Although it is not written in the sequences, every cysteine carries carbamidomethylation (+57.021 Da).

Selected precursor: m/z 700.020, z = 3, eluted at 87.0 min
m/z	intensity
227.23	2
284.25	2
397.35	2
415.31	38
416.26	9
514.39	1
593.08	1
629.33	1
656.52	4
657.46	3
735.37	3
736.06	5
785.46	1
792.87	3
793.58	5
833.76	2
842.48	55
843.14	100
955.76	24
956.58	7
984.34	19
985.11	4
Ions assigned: 842.48 -> b(15)²⁺, 415.31 -> y(4), 955.76 -> b(17)²⁺, 984.34 -> b(18)²⁺, 416.26 -> y(4) M+1, 735.37 -> b(13)²⁺, 792.87 -> b(14)²⁺, 397.35 -> y(4)-H2O, 514.39 -> y(5), 629.33 -> y(6), 785.46 -> y(8)
Proposed sequence: DGSQRERLIEEGVDVPEGL
How sure: fairly confident, 90%
Formula: C87H144N26O34
Intensity explained: 54%
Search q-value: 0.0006
From protein: Pro-epidermal growth factor (EGF, P01133)
Taxon: Homo sapiens
Precursor neutral mass: 2097.038 Da
Peptide ends: one end was not made by the enzyme

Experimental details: Derived from Homo sapiens. The sample: method: Orbitrap Fusion Lumos, chymotrypsin digest, CID. The proteins had been digested by chymotrypsin. For these spectra the fragmentation method was CID. Expect fragment mass errors of up to 0.5 m/z.